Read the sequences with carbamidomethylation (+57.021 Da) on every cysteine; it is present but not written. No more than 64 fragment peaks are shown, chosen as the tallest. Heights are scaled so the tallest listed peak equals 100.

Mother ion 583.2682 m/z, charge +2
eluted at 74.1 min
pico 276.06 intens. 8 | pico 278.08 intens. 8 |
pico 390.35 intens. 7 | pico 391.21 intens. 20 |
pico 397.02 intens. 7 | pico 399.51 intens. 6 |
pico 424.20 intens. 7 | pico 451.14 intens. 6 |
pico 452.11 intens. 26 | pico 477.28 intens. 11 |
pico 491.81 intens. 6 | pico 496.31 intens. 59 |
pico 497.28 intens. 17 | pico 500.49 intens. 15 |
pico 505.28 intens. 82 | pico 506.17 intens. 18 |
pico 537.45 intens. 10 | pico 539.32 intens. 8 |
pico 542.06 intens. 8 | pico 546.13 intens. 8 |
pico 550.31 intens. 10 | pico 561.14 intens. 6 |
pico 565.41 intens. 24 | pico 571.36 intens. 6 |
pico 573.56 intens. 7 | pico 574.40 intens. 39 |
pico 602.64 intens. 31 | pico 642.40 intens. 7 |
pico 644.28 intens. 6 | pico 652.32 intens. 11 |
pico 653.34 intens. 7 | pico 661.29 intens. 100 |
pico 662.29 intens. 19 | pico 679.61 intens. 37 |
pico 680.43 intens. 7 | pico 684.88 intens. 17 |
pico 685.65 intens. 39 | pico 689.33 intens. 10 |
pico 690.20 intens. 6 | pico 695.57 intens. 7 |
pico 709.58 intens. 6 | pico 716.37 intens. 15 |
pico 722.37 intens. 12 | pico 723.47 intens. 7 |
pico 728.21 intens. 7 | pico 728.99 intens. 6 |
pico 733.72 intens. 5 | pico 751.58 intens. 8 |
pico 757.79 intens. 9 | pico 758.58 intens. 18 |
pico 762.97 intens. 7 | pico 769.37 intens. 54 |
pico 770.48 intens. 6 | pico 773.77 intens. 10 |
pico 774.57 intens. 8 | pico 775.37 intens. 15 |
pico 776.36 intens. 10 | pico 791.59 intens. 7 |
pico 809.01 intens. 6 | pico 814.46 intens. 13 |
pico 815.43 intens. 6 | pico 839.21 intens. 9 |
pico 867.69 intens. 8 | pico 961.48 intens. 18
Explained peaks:
y3	390.35
y4	477.28
y6	661.29
y7	775.37
b2	278.08
b3	391.21
b4	505.28
b6	689.33
b9	961.48
y6-NH3	644.28
p-H2O 2+	574.40
b4 13C	506.17
y6 13C	662.29
b6 13C	690.20
Putative IDs:
1) NYLNPSSGQW [almost certain, 99%]
Modified residues: none
Formula: C52H72N14O17
Monoisotopic mass: 1164.5200 Da
Backbone bonds with an ion: 6 of 9
Species: Homo sapiens
Observed mass: 1164.522 Da
Order not shown by the fragments: N1-Y2, P5-S6, G8-Q9

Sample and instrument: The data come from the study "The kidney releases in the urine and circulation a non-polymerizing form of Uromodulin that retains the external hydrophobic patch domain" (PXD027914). Taxonomy: Homo sapiens. Recorded for this sample: method: Orbitrap Fusion Lumos, chymotrypsin digest, CID. Enzyme: chymotrypsin. Ions fragmented via CID. Low-resolution MS/MS; allow 0.5 m/z on fragment masses.